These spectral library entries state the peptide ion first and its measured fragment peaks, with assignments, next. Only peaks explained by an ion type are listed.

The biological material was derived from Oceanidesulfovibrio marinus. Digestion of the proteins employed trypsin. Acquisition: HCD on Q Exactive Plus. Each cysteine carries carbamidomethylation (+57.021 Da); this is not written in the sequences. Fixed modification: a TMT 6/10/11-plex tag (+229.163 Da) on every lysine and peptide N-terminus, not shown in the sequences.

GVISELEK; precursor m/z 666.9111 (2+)
230.170 <100> intact tag
287.191 <7> b1
358.265 <9> a2
376.275 <52> y1
386.260 <21> b2
471.348 <4> a3
499.345 <10> b3
505.317 <8> y2
618.401 <28> y3
657.911 <5> precursor-H2O^2
715.423 <9> b5
747.446 <15> y4
828.502 <7> b6
834.477 <11> y5
947.561 <5> y6
957.546 <8> b7
Conf.: 99%

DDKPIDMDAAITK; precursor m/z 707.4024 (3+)
230.170 <60> intact tag
345.196 <29> b1
376.275 <34> y1
409.244 <17> b3^2
460.223 <33> b2
477.323 <42> y2
514.312 <12> b5^2
571.826 <100> b6^2
590.407 <22> y3
637.346 <9> b7^2
661.444 <17> y4
685.848 <9> b8-H2O^2
694.860 <64> b8^2
701.399 <10> precursor-H2O^3
730.378 <24> b9^2
732.481 <30> y5
765.896 <33> b10^2
822.436 <10> b11^2
830.988 <22> y11^2
847.510 <7> y6
888.503 <7> y12^2
978.548 <25> y7
Conf.: 99%

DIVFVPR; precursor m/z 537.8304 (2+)
112.087 <16> imm(R-NH3)
120.081 <36> imm(F)
158.092 <14> y1-NH3
175.119 <56> y1
230.170 <69> intact tag
255.145 <100> y2-NH3
272.171 <36> y2
345.196 <48> b1
458.280 <23> b2
518.308 <14> y4
557.349 <50> b3
617.376 <16> y5
704.418 <82> b4
730.461 <43> y6
803.485 <51> b5
Conf.: 99%